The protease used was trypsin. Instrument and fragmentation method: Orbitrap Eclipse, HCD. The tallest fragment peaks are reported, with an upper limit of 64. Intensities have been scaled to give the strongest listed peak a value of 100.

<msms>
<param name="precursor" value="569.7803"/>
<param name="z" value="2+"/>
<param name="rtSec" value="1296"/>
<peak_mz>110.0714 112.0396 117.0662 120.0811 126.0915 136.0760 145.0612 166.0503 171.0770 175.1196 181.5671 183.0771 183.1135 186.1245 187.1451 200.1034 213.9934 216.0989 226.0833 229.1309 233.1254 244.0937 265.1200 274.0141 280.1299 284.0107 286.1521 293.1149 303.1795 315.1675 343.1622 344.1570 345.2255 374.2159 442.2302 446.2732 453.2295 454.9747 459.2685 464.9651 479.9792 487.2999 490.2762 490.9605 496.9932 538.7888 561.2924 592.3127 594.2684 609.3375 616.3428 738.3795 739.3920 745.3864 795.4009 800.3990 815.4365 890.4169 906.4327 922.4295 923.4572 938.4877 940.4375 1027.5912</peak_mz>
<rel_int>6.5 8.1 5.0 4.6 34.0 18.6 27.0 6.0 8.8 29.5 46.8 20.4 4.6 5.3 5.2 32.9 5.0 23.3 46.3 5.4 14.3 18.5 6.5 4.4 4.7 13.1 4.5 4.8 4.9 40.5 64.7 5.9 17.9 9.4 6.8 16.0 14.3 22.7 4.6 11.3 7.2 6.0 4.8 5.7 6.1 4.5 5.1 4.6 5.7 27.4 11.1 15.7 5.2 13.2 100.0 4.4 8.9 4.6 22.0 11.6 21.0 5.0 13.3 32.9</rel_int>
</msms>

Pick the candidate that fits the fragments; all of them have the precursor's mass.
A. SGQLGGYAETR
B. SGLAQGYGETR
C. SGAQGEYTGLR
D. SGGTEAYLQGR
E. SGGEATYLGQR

Option C.

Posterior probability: 99%
Marked peaks:
175.1196	y(1)
345.2255	y(3)
446.2732	y(4)
609.3375	y(5)
738.3795	y(6)
795.4009	y(7)
923.4572	y(8)
145.0612	b(2)
216.0989	b(3)
344.1570	b(4)
592.3127	y(5)-NH3
906.4327	y(8)-NH3
453.2295	y(8)-H2O^2
117.0662	a(2)
136.0760	immonium Y